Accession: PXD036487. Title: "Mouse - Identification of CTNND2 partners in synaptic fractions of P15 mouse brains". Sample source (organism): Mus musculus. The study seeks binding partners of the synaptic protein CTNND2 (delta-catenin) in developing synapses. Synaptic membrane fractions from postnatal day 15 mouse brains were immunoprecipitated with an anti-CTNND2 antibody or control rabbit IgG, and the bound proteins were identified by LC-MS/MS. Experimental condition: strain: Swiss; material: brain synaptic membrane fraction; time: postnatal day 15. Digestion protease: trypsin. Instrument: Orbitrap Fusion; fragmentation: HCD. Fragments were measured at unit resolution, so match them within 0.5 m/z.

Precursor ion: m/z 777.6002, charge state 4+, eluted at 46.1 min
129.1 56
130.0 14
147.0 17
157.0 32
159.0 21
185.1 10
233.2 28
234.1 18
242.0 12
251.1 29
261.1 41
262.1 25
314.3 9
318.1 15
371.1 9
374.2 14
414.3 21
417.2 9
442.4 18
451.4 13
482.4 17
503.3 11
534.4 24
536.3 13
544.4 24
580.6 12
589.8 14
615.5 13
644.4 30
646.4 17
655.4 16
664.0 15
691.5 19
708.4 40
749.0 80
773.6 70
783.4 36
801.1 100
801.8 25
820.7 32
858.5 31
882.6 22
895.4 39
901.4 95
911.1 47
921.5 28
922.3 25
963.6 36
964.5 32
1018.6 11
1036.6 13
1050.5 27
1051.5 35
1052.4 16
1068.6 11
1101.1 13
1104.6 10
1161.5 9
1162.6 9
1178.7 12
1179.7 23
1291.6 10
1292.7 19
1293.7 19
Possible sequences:
- DYKELEEEHNGYPSEAEADQALRDGNK (confidence 99%)
Modifications: none | Precursor error: -1.1 ppm | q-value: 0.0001 | Protein match: phosphatidylinositol-3,5-bisphosphate 3-phosphatase (Mtmr1, F6T9H9) | Residues: 79-105 | Protein's organism: Mus musculus | Stretches of unproven order: D1-E4, H9-G11, P13-E17, A18-D19, Q20-D24
What each peak is:
ion	m/z
y1	147.0
y2	261.1
y3	318.1
y8	901.4
y8++	451.4
y10++	544.4
y15++	801.1
y15+++	534.4
y16++	882.6
y19++	1036.6
y19+++	691.5
y20++	1101.1
y22+++	820.7
b4	536.3
y1-H2O	129.1
a2	251.1
b10++ or y12++	644.4
y17++ or b15++	911.1